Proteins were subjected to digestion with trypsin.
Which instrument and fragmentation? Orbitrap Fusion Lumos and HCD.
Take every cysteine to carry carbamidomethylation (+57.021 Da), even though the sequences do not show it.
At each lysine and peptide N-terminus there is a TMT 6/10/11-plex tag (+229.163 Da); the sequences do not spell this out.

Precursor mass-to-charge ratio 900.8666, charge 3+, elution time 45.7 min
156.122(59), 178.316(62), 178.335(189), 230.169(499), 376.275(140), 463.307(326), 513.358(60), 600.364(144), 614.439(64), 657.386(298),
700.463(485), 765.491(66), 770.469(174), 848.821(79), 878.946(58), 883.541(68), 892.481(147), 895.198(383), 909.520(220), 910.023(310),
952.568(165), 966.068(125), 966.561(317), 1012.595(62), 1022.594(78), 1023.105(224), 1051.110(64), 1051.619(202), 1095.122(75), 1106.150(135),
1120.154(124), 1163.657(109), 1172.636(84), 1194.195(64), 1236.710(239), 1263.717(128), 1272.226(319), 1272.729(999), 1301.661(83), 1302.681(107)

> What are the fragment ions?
[(230.169, "intact tag"), (376.275, "y1"), (463.307, "y2"), (513.358, "b3"), (600.364, "y3"), (614.439, "b5^2"), (657.386, "y4"), (700.463, "b7^2"), (770.469, "y5"), (909.520, "b10^2"), (910.023, "b10^2 iso1"), (966.068, "b11^2"), (1012.595, "y7"), (1022.594, "b12^2"), (1051.110, "b13^2"), (1172.636, "y8"), (1301.661, "y9")]

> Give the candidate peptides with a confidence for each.
1. GILKKGDECELLGHSK, high

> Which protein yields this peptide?
Elongation factor Tu, mitochondrial (TUFM, P49411), residues 285 to 300.

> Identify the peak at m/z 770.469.
mz=770.469; ion=y5; description=the last 5 residues (LGHSK), charge 1+

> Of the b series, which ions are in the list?
b3, b5, b7, b10, b11, b12 and b13.